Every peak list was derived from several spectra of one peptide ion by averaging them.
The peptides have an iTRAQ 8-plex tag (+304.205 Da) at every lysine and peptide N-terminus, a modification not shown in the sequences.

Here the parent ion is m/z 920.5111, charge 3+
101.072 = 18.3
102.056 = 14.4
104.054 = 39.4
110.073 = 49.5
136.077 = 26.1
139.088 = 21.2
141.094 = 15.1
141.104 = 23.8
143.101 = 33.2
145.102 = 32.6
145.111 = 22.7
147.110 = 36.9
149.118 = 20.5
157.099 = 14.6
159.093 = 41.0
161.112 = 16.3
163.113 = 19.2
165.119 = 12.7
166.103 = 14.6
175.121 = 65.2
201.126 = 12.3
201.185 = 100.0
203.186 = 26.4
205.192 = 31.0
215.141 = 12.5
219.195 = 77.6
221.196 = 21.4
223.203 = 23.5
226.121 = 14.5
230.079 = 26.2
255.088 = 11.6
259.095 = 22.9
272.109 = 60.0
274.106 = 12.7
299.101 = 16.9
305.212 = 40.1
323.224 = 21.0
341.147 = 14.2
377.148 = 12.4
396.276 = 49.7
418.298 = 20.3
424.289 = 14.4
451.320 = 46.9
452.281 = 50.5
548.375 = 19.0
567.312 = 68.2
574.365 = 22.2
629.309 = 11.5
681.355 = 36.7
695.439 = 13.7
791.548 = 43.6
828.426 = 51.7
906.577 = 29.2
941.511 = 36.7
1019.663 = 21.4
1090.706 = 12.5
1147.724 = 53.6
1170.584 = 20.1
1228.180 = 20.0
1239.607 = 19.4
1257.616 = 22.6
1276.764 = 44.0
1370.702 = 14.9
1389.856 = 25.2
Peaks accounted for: {"175.121": "y(1)", "791.548": "y(4)", "396.276": "y(4)(2+)", "906.577": "y(5)", "1019.663": "y(6)", "1090.706": "y(7)", "1147.724": "y(8)", "574.365": "y(8)(2+)", "1276.764": "y(9)", "1389.856": "y(10)", "452.281": "b(1)", "567.312": "b(2)", "681.355": "b(3)", "828.426": "b(4)", "941.511": "b(5)", "1170.584": "b(7)", "1257.616": "b(8)", "1370.702": "b(9)", "1239.607": "b(8)-18", "424.289": "a(1)", "377.148": "int N[Deamidated]NF", "102.056": "imm. E", "305.212": "cleaved tag"}
Best candidate: FN[Deamidated]NFINDSLLEGAIDALKR, 0.95
Modified residues: deamidation on N2; Matched intensity: 41%; Bond coverage: 15 of 18; Residues the ladder does not order: N6-D7, A16-K18

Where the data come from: The material is from Escherichia coli. The technique used to fragment the peptides was HCD.